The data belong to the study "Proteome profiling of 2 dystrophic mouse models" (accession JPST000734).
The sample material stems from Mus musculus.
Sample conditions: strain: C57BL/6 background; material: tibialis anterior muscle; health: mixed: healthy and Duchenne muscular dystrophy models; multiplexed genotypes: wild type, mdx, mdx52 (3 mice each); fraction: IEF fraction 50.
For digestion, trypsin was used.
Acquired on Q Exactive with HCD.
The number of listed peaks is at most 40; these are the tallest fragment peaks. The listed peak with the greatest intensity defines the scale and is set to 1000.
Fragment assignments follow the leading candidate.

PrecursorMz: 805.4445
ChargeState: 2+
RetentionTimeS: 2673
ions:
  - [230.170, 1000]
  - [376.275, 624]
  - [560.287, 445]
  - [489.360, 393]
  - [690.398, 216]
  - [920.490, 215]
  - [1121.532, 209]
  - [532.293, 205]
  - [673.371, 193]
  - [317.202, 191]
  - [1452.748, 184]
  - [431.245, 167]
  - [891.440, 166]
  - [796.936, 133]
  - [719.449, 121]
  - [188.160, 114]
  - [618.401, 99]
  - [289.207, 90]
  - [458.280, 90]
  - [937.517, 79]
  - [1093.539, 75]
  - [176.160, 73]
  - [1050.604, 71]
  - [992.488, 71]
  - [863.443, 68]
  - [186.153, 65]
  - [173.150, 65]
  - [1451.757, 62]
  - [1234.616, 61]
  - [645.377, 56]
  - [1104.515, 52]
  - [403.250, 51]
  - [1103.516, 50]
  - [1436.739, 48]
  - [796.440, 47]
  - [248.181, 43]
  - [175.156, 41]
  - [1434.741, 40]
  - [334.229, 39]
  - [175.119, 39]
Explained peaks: 376.275: y1; 489.360: y2; 618.401: y3; 719.449: y4; 937.517: y5; 1050.604: y6; 317.202: b1; 431.245: b2; 560.287: b3; 673.371: b4; 891.440: b5; 992.488: b6; 1121.532: b7; 1234.616: b8; 920.490: y5-NH3; 1103.516: b7-H2O; 289.207: a1; 403.250: a2; 532.293: a3; 645.377: a4; 863.443: a5; 1093.539: a7; 796.440: precursor-H2O 2+; 796.936: precursor-NH3 2+; 230.170: tag ion; 1104.515: b7-H2O iso1
Likeliest peptide: [TMT6plex]-SNELW[Dioxidation]TEIK[TMT6plex] (prob. 0.90)
Elemental formula: C66[13C]8H118N14[15N]2O23; Explained intensity: 81%; Bond coverage: 8 of 8; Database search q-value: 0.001; Residues the ladder does not order: none